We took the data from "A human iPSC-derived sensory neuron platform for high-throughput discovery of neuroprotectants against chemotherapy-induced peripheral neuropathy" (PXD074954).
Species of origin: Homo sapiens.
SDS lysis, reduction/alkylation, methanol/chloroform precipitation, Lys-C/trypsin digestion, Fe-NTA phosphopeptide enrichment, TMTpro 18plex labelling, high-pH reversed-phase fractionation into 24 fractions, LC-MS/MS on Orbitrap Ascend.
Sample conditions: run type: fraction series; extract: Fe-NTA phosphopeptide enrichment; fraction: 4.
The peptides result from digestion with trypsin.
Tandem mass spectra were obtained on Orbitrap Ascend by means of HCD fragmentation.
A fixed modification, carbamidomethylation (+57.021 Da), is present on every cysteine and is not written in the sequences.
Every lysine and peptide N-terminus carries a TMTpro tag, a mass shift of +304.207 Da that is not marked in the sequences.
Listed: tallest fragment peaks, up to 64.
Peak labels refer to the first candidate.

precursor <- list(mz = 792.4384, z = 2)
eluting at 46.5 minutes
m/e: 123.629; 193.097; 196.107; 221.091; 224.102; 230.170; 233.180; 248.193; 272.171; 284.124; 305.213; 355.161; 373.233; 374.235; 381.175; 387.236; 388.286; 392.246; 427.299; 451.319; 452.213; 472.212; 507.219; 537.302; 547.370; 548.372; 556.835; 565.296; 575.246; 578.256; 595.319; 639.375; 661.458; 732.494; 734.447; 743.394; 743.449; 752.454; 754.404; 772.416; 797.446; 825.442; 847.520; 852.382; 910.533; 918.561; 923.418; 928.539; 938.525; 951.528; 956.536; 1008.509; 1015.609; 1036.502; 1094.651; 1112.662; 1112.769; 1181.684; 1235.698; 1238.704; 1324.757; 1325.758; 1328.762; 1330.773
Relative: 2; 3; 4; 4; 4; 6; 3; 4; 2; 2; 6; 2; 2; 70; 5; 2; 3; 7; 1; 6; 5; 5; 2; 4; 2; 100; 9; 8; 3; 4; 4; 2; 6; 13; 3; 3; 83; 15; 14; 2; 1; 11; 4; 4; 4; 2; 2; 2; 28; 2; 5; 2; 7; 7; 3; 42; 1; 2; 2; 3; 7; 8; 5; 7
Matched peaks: 284.124 PAD internal | 305.213 whole tag | 355.161 PADA internal | 381.175 PPAD internal | 451.319 y1+ | 452.213 PPADA internal | 472.212 b1+ | 548.372 y2+ | 556.835 y8++ | 565.296 PPADAI internal | 639.375 b4-H3PO4+ | 661.458 y3+ | 732.494 y4+ | 743.449 p-H3PO4++ | 754.404 b5-H3PO4+ | 825.442 b6-H3PO4+ | 847.520 y5+ | 852.382 b5+ | 918.561 y6+ | 923.418 b6+ | 938.525 b7-H3PO4+ | 1008.509 a7+ | 1015.609 y7+ | 1036.502 b7+ | 1094.651 y8-H2O+ | 1112.662 y8+
Matches:
- S(+79.97)PPADAIPK (99%)
PTMs: phosphorylation on S1
Formula: C56[13C]14H117N12[15N]4O22P
Error: +0.3 ppm
Cleavages seen: 8 of 8
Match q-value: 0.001
From protein: Regulator of chromosome condensation (RCC1, P18754)
Organism: Homo sapiens
Residues whose order the peaks leave open: none